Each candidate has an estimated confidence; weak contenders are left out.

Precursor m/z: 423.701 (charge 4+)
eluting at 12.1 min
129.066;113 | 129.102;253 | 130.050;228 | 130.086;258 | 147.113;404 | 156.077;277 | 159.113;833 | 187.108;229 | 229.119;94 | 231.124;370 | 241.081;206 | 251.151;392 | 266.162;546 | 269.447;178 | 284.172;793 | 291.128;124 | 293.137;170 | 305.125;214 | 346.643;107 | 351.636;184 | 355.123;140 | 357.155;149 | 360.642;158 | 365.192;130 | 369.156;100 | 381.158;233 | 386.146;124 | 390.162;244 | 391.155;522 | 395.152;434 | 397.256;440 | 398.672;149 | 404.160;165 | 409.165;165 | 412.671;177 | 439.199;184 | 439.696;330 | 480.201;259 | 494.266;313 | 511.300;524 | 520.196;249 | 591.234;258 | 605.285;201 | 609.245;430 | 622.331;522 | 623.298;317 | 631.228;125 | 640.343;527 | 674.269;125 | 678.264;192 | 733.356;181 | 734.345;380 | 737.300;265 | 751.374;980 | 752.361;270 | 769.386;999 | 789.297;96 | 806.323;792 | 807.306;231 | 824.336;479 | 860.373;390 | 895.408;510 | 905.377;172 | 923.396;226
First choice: C[Pyro-carbamidomethyl]KHAEQSVEENLHK
Conf.: 0.70
Fragment matches: y(1) at 147.11, y(2) at 284.17, y(3) at 397.26, y(4) at 511.30, y(5) at 640.34, y(6) at 769.39, b(3) at 409.17, b(4) at 480.20, b(5) at 609.25, b(5)^2 at 305.13, b(6) at 737.30, b(6)^2 at 369.16, b(7) at 824.34, b(7)^2 at 412.67, b(8) at 923.40, y(1)-18 at 129.10, y(1)-17 at 130.09, y(2)-18 at 266.16, y(4)-17 at 494.27, y(5)-18 at 622.33, y(6)-18 at 751.37, y(6)-17 at 752.36, b(3)-18 at 391.16, b(5)-18 at 591.23, b(6)-17^2 at 360.64, b(7)-18 at 806.32, b(7)-17 at 807.31, b(7)-17^2 at 404.16, a(8) at 895.41, int SV-28 at 159.11, int SV at 187.11, int VE at 229.12, int LH at 251.15, int NLH at 365.19

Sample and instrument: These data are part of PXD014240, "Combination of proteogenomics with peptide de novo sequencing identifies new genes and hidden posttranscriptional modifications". The origin of the sample is Sordaria macrospora. Sample conditions: strain: R19027 (wild type); genotype: wild type; genome: PRJNA391581; material: mycelium; time: 7 days; medium: BMM liquid medium; method: trypsin digestion, pH 8. Proteins were cut into peptides with trypsin.